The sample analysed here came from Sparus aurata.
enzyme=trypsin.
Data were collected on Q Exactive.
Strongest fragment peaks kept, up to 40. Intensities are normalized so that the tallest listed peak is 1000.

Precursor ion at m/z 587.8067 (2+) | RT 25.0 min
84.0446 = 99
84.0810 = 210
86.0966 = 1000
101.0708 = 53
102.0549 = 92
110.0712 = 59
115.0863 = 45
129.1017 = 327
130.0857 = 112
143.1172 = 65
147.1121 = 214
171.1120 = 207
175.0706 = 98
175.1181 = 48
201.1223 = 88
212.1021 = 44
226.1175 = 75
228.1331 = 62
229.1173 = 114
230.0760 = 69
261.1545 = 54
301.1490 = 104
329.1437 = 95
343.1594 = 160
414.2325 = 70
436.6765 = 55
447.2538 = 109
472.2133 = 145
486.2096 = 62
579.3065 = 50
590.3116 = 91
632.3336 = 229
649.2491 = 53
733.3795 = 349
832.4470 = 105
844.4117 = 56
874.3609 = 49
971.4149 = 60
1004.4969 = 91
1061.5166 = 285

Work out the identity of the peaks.
L/I immonium 86.0966; y8 733.3795; y1-H2O 129.1017; y12 1061.5166; y7 632.3336; y1 147.1121; K-NH3 immonium 84.0810; b2 171.1120; b4 343.1594; y1-NH3 130.0857; y5 447.2538; y9 832.4470; internal GSGV 301.1490; Q-NH3 immonium 84.0446; internal GGDV 329.1437; y11 1004.4969; internal VT 201.1223; internal GGD 230.0760; a2 143.1172; b3 228.1331; Q immonium 101.0708

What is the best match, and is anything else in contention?
#1 IGGDVTGQGSGVK (confidence 99%)

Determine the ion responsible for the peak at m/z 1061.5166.
m/z: 1061.5166 | Ion: y12 | Description: the last 12 residues (GGDVTGQGSGVK), charge 1+

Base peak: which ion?
That's L/I immonium at m/z 86.0966, in other words the immonium ion of leucine or isoleucine.

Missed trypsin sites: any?
None were missed.

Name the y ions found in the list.
y1, y5, y7, y8, y9, y11 and y12.